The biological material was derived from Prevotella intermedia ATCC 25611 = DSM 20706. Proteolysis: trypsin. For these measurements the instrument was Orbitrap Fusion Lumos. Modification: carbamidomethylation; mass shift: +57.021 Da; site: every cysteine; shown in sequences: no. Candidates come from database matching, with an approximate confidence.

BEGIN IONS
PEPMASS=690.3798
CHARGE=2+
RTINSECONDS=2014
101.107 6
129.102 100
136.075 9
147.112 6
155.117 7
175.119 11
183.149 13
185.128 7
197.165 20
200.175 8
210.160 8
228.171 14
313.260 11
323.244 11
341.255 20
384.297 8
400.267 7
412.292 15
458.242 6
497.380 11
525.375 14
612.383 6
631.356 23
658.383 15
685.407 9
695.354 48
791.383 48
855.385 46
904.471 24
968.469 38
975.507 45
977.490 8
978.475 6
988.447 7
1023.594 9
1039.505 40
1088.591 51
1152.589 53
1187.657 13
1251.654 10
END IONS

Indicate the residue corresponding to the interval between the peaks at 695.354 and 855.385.
The step is 160.031; cysteine (C) with carbamidomethylation has residue mass 160.031 and matches it.

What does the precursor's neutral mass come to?
Result 1378.745 Da; calc: (m/z − 1.00728) × 2.

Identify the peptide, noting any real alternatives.
KVIALCPIM(ox)YR
Probability: 99%

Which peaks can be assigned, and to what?
1152.589: y9+, 1088.591: y9-CH4SO+, 695.354: y5+, 791.383: y6-CH4SO+, 855.385: y6+, 975.507: y8-CH4SO+, 1039.505: y8+, 968.469: y7+, 904.471: y7-CH4SO+, 631.356: y5-CH4SO+, 341.255: b3+, 658.383: precursor-CH4SO++, 412.292: b4+, 228.171: b2+, 525.375: b5+, 1187.657: y10-CH4SO+, 313.260: a3+, 175.119: y1+, 323.244: b3-H2O+, 497.380: a5+, 1251.654: y10+, 685.407: b6+, 136.075: Imm-Y, 200.175: a2+, 210.160: b2-H2O+, 384.297: a4+, 185.128: internal IA, 101.107: a1+, 458.242: internal IALC

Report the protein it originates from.
Gliding motility protein GldN (CTM58_06750, A0A2M8TV36), residues 179 to 189 (shared; other genes: 10).

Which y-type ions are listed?
y1, y5, y6, y7, y8, y9 and y10.

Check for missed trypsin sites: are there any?
The count is 1, after K1.